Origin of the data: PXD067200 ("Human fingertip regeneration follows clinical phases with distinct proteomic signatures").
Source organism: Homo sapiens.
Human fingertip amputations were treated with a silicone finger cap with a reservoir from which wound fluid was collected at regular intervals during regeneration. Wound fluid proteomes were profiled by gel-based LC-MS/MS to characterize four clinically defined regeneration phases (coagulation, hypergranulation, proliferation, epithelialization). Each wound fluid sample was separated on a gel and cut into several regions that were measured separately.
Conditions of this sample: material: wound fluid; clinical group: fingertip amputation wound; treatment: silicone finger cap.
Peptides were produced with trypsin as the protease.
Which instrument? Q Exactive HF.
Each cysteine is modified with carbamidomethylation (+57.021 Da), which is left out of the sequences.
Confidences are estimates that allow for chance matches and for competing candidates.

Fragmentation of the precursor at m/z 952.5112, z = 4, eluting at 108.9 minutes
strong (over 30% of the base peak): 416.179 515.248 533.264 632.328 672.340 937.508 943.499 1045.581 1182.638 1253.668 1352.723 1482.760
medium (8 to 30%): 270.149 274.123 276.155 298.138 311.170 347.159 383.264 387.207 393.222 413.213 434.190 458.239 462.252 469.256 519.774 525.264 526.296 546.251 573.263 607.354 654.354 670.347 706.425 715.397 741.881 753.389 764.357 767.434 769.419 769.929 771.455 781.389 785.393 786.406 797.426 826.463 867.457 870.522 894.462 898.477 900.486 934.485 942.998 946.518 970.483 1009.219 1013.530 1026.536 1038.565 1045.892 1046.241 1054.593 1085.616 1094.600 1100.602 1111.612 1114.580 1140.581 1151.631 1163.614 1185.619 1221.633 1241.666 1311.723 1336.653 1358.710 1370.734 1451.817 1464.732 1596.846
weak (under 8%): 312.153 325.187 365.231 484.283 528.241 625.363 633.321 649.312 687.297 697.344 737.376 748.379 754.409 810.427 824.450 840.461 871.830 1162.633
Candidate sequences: not identified
Precursor neutral mass: 3806.016 Da